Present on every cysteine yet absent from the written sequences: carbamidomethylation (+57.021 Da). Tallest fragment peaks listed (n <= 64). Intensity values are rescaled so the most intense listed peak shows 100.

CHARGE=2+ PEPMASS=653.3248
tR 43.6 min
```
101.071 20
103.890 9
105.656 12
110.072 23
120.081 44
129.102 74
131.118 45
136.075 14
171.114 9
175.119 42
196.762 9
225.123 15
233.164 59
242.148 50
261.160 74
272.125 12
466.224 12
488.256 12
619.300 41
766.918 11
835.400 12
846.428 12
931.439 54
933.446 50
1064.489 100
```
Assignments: Imm-Q = 101.071, y1 = 175.119, b2-NH3 = 225.123, b2 = 242.148, y4 = 488.256, y5 = 619.300, y7 = 846.428, y8 = 933.446, y9 = 1064.489
Proposed peptide: IQMSNLMNQAR
Estimated confidence: firm
PTMs: none
Formula: C52H92N18O17S2
Precursor error: +1.6 ppm
Matched intensity: 42%
Bonds covered: 6 of 10
Source protein: V-type proton ATPase subunit E 1 (ATP6V1E1, P36543)
Position in protein: 70-80
Residues whose order the peaks leave open: I1-Q2, N5-L6, N8-A10

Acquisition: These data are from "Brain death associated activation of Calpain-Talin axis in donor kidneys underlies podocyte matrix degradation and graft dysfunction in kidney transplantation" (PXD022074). Biological source: Homo sapiens. Conditions of this sample: run type: fraction series; material: kidney cortex biopsy, pooled; fraction: gel slice 18. Cleavage enzyme: trypsin. These spectra were measured on Q Exactive HF.